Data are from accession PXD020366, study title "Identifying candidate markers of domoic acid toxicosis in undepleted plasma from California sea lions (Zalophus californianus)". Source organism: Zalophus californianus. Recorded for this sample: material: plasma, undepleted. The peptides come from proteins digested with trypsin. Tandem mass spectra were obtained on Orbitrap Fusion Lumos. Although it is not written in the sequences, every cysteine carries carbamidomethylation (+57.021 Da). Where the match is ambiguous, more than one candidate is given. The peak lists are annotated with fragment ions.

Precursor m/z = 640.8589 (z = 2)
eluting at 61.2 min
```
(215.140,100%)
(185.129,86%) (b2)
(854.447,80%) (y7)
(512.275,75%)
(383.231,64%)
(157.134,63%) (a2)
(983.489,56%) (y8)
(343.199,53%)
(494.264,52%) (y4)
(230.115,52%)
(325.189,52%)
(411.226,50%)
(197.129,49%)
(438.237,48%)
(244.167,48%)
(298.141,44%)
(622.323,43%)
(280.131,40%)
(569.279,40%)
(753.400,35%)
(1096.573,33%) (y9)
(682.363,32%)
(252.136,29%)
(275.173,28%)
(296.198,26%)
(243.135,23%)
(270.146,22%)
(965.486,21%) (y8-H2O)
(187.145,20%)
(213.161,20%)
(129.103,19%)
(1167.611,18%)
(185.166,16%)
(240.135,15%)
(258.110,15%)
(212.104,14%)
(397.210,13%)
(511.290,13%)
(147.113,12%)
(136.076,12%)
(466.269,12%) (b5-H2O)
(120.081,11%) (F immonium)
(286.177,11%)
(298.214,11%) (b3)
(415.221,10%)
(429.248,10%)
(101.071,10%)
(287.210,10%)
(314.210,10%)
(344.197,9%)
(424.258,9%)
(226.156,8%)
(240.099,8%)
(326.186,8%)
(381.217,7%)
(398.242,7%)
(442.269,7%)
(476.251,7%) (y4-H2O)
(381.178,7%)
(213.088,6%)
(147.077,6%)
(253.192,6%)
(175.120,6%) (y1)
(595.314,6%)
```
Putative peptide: AILQ(+0.98)GFRTFAR
How sure: 80%
Competing matches: AILQGFR(+0.98)TFAR, 20%
Precursor neutral mass: 1279.703 Da